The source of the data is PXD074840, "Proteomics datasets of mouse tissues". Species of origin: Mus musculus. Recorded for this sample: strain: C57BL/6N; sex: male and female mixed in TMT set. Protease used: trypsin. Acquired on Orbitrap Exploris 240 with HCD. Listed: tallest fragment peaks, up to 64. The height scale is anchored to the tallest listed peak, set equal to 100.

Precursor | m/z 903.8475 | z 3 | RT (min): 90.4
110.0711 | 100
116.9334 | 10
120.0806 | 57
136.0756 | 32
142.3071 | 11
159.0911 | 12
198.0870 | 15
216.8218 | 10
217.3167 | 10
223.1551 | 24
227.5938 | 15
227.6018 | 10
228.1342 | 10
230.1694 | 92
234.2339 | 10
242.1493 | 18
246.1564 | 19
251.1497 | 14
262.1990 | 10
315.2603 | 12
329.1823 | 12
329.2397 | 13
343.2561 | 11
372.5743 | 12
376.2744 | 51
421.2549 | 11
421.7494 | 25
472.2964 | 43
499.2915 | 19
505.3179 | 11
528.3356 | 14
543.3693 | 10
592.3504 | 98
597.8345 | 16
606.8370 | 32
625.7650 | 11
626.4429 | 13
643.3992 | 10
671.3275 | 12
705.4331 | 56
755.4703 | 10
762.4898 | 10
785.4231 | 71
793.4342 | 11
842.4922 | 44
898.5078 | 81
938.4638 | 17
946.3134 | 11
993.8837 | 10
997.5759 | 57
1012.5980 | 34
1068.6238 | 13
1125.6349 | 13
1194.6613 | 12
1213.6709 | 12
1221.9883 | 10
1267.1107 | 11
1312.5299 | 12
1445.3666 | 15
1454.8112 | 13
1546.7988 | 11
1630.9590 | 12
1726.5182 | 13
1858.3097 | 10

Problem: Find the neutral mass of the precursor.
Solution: The m/z less the proton mass (1.00728), all multiplied by 3, is 2708.521 Da.

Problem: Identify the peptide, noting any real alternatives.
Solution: [TMT6plex]-IEPSEIVQSLQMLGLHISEK[TMT6plex] [99%]

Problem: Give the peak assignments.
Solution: 110.0711 imm H, 223.1551 internal LH-CO, 228.1342 internal VQ, 230.1694 intact tag, 242.1493 internal LQ, 251.1497 internal LH, 315.2603 a(1), 329.1823 internal QSL, 343.2561 b(1), 376.2744 y(1), 421.2549 internal LGLH, 421.7494 y(5)^2, 472.2964 b(2), 505.3179 y(2), 592.3504 y(3), 705.4331 y(4), 785.4231 b(5), 842.4922 y(5), 898.5078 b(6), 997.5759 b(7), 1012.5980 y(7), 1125.6349 b(8), 1194.6613 b(9)-H2O

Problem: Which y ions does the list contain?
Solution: y1, y2, y3, y4, y5 and y7.

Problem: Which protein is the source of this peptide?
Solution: Mitochondrial adenyl nucleotide antiporter SLC25A24 (Slc25a24, Q8BMD8), residues 106 to 125.